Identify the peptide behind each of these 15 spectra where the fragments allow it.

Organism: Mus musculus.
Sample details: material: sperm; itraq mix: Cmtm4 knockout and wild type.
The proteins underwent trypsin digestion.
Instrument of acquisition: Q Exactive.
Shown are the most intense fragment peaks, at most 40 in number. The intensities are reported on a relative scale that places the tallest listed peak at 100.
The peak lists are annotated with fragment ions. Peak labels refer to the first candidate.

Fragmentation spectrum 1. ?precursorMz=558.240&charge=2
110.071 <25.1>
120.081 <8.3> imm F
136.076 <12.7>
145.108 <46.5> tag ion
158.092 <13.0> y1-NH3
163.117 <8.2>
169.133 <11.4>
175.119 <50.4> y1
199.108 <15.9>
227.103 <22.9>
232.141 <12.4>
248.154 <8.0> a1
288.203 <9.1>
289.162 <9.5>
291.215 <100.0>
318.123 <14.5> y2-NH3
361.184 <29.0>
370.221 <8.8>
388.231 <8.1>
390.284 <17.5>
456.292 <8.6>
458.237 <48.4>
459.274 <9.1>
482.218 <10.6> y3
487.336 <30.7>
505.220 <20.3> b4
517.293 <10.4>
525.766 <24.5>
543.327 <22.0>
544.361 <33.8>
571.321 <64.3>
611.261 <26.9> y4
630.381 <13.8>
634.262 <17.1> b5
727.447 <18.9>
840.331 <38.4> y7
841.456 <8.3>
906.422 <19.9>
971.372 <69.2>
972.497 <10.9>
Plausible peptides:
1) (+144.10)-MGGDEFC(+57.02)R [almost certain]
Monoisotopic mass: 1114.4657 Da
Order not fixed by the main ion series: G2-D4, F6-C7

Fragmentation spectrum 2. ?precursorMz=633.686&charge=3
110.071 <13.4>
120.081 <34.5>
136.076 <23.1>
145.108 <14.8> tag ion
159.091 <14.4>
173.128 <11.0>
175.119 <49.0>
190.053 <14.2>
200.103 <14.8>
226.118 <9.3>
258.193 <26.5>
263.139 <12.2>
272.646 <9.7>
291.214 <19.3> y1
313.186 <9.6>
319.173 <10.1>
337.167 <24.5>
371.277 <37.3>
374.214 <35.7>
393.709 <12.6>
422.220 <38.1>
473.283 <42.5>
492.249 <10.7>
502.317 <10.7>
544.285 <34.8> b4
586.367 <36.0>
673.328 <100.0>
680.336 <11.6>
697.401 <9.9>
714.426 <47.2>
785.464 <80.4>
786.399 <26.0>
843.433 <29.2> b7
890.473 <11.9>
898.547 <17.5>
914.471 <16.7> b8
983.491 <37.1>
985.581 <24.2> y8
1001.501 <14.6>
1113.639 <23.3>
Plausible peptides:
1) (+144.10)-VDNADLAAAPGLEQVK(+144.10) [highly likely]
Monoisotopic mass: 1898.0353 Da
Order not fixed by the main ion series: V1-A4, D5-A7, A9-V15

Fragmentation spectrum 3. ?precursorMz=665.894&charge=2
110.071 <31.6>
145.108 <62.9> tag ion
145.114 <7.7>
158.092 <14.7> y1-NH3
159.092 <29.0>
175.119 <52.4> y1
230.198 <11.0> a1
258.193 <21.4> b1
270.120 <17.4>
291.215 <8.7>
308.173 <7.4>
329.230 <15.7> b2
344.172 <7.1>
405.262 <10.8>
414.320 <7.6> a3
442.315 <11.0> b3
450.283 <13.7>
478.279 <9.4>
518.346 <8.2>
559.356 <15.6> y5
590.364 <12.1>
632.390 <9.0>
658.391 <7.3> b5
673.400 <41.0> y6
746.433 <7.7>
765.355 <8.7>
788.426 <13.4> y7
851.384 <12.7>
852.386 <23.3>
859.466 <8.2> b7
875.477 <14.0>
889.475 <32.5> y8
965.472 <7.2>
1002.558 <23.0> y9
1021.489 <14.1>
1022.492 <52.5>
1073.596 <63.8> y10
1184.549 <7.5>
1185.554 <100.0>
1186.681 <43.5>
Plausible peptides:
1) (+144.10)-IALTDNSLIAR [almost certain]
Monoisotopic mass: 1329.7738 Da
Order not fixed by the main ion series: L8-A10

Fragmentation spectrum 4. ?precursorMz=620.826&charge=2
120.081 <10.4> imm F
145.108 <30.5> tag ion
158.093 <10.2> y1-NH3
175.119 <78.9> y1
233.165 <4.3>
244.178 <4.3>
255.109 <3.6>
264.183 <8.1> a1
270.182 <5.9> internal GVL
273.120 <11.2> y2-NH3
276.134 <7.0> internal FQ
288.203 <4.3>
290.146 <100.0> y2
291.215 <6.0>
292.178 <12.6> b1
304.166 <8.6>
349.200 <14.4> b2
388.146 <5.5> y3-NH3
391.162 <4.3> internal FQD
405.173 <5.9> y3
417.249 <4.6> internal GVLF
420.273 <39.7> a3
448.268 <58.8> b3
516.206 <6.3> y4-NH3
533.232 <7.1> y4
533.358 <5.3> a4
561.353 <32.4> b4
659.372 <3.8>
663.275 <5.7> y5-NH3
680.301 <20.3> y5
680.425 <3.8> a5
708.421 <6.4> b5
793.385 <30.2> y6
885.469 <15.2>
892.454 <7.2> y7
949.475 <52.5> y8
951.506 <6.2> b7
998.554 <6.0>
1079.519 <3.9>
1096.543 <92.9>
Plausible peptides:
1) (+144.10)-FGVLFQDDR [almost certain]
Monoisotopic mass: 1239.6370 Da
Order not fixed by the main ion series: none

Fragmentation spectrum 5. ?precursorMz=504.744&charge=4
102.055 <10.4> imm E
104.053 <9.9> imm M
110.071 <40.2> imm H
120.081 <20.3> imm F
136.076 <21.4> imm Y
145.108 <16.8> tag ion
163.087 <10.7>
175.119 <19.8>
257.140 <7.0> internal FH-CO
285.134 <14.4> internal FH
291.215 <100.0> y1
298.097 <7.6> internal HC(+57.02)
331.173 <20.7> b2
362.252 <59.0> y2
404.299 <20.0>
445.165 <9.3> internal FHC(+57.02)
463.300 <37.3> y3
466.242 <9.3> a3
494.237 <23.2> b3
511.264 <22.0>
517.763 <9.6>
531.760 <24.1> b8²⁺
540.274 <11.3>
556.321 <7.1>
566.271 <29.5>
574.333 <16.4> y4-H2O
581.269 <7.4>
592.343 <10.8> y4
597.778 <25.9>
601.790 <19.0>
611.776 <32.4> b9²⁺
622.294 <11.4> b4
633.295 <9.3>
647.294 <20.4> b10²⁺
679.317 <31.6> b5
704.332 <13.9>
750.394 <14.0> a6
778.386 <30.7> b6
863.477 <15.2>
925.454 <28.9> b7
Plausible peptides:
1) (+144.10)-GEYQGVFHC(+57.02)AMETAK(+144.10) [almost certain]
Monoisotopic mass: 2014.9485 Da
Order not fixed by the main ion series: G1-E2

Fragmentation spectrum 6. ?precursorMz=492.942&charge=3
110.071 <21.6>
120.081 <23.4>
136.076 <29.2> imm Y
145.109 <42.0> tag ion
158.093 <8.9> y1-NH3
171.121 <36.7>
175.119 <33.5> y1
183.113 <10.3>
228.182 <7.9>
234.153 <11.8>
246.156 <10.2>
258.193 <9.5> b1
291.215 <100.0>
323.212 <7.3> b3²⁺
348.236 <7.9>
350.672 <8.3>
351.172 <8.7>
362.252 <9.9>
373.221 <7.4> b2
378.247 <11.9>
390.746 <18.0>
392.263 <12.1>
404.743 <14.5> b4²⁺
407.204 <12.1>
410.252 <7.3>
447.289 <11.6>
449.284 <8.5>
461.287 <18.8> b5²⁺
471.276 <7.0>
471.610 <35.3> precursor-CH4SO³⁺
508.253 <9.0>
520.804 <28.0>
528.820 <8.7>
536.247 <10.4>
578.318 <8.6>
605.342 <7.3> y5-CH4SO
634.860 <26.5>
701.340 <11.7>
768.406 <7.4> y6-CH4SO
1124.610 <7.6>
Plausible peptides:
1) (+144.10)-IDK(+144.10)YLYAM(+15.99)R [almost certain]
Monoisotopic mass: 1475.8050 Da
Order not fixed by the main ion series: Y6-M8

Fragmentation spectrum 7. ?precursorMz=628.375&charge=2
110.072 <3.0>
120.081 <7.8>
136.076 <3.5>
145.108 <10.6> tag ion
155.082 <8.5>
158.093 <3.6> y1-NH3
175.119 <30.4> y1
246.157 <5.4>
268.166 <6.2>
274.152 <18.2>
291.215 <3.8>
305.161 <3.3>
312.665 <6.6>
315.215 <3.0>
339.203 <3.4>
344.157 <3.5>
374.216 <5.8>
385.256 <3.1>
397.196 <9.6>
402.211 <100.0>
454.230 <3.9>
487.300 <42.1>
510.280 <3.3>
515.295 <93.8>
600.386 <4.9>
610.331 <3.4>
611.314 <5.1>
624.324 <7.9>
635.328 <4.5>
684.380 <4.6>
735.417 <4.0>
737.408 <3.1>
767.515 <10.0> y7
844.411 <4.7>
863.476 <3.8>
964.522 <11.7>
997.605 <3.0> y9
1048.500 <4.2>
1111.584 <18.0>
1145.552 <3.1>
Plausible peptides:
1) (+144.10)-NTEPLIGLVR [more likely than not]

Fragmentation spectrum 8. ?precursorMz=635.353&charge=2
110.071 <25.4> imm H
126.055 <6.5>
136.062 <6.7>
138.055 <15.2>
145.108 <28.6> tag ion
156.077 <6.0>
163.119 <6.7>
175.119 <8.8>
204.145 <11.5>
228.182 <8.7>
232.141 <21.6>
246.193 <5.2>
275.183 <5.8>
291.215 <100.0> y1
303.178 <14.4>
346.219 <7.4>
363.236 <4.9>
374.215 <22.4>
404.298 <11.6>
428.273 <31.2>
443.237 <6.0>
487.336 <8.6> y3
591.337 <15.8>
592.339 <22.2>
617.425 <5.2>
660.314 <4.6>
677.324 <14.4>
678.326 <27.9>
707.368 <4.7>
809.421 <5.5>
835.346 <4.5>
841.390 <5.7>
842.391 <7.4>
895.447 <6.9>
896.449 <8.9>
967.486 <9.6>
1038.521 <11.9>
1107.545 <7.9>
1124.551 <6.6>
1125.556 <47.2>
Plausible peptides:
1) (+144.10)-ETHEAAPVK(+144.10) [about even]
2) (+144.10)-GSHELARAGAR via the M+1 peak [less likely]
More than one sequence is compatible with the scan.

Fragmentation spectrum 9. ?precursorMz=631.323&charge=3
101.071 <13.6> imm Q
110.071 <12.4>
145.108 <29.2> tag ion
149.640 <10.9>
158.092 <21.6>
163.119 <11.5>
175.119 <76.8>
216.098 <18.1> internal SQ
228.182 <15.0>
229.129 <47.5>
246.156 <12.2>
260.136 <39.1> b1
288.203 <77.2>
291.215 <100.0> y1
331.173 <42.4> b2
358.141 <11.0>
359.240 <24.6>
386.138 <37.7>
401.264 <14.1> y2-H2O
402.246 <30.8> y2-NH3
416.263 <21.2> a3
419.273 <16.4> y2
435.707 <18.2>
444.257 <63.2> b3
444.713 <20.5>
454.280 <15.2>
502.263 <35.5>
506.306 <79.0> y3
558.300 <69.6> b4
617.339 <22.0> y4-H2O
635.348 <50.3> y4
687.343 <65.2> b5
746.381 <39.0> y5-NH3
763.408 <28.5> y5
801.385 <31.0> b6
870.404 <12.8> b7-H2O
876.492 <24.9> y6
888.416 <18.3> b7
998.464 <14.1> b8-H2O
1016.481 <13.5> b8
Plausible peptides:
1) (+144.10)-DALNENSQLQESQK(+144.10) [almost certain]
Monoisotopic mass: 1890.9527 Da
Order not fixed by the main ion series: none

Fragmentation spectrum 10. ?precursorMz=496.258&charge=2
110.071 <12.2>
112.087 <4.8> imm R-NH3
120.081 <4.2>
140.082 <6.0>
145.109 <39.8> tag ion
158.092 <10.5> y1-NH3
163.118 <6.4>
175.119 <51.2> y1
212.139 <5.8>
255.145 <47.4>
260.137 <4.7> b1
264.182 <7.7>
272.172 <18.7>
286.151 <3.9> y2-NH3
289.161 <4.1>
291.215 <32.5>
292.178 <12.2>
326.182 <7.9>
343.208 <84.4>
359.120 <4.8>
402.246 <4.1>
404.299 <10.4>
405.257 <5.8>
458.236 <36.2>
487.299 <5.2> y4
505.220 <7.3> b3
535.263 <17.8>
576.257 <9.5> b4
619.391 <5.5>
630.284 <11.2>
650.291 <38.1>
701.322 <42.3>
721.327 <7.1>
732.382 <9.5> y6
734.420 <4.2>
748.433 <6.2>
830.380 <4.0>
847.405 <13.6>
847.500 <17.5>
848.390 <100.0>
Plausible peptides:
1) (+144.10)-DNMALQR [highly likely]
Monoisotopic mass: 990.5038 Da
Order not fixed by the main ion series: N2-M3, L5-Q6

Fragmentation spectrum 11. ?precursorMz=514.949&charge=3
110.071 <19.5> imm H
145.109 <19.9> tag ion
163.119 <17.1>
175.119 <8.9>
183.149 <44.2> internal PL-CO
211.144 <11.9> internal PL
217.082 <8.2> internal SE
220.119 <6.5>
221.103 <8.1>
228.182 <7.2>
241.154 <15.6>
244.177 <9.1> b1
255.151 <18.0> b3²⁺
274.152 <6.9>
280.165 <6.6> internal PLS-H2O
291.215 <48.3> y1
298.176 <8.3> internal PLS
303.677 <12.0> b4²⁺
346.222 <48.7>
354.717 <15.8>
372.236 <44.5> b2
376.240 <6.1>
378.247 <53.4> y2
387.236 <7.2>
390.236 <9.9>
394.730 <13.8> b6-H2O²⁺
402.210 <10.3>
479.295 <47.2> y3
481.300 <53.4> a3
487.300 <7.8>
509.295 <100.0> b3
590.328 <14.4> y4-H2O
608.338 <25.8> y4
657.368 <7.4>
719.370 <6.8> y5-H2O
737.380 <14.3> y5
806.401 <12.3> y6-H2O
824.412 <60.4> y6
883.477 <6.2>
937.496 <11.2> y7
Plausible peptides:
1) (+144.10)-VQHPLSEETSK(+144.10) [almost certain]
Monoisotopic mass: 1541.8293 Da
Order not fixed by the main ion series: none

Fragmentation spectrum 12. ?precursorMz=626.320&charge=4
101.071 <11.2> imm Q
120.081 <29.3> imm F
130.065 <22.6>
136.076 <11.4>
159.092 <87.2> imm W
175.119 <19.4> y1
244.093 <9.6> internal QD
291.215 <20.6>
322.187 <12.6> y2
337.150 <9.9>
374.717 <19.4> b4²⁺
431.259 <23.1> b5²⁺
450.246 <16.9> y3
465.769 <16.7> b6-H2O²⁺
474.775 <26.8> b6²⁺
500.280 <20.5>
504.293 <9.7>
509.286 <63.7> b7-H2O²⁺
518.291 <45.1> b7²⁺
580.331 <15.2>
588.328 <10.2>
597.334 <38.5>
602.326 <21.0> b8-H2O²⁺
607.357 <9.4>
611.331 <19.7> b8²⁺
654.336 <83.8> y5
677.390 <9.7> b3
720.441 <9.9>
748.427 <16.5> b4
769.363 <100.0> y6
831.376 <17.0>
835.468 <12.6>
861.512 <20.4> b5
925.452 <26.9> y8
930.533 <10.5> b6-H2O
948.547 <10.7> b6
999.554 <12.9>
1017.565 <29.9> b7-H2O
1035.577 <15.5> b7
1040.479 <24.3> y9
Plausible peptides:
1) (+144.10)-MK(+144.10)EALSSWLQDGVDGFQFR [almost certain]
Monoisotopic mass: 2501.2617 Da
Order not fixed by the main ion series: M1-E3, L9-Q10, G12-V13, G15-F16

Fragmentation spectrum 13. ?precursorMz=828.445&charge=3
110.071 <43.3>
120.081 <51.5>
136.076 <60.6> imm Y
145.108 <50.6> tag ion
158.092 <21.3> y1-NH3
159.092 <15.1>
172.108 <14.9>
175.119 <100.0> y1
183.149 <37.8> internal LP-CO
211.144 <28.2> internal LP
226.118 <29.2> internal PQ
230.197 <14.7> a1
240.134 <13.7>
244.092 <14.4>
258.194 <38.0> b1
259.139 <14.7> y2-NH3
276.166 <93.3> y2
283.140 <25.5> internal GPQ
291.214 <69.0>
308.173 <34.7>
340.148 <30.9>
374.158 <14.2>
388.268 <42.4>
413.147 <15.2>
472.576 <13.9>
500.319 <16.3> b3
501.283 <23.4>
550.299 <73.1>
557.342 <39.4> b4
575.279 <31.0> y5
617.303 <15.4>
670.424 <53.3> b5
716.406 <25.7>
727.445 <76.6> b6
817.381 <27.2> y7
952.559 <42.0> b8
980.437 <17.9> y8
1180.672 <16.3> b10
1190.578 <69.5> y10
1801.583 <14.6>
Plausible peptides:
1) (+144.10)-ILEGLGPQVELPLYNQPSDTR [almost certain]
Monoisotopic mass: 2482.3189 Da
Order not fixed by the main ion series: L2-E3, P7-Q8, V9-E10, P12-L13, N15-Q16, P17-D19

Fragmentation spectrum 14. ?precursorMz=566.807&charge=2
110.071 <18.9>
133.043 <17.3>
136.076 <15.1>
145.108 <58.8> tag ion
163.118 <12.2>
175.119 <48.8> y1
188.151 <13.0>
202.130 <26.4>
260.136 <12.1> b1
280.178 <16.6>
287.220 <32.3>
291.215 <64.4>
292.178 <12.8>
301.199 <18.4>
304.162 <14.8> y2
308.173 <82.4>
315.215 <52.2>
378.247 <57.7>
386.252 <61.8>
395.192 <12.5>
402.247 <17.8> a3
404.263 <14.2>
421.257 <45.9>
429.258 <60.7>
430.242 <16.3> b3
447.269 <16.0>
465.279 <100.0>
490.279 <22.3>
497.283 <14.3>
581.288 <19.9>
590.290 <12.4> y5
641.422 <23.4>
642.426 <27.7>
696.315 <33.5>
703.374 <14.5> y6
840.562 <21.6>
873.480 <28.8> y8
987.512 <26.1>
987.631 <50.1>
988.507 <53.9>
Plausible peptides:
1) (+144.10)-DGLLNTAER [highly likely]
Monoisotopic mass: 1131.6006 Da
Order not fixed by the main ion series: G2-L3, N5-A7

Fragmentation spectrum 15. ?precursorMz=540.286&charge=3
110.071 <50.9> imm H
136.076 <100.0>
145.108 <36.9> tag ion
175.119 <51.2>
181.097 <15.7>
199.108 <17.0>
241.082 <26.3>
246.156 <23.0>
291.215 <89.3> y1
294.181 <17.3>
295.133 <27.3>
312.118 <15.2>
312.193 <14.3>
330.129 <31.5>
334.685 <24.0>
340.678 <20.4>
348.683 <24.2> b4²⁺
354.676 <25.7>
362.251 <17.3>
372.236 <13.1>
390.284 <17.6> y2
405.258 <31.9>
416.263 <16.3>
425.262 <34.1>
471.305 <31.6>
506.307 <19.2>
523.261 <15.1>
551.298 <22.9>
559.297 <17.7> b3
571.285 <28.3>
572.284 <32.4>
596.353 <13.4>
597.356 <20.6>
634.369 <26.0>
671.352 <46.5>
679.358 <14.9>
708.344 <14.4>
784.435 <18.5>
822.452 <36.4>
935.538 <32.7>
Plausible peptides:
1) (+144.10)-LWDHATMTEVK(+144.10) [highly likely]
Monoisotopic mass: 1617.8428 Da
Order not fixed by the main ion series: L1-D3, A5-E9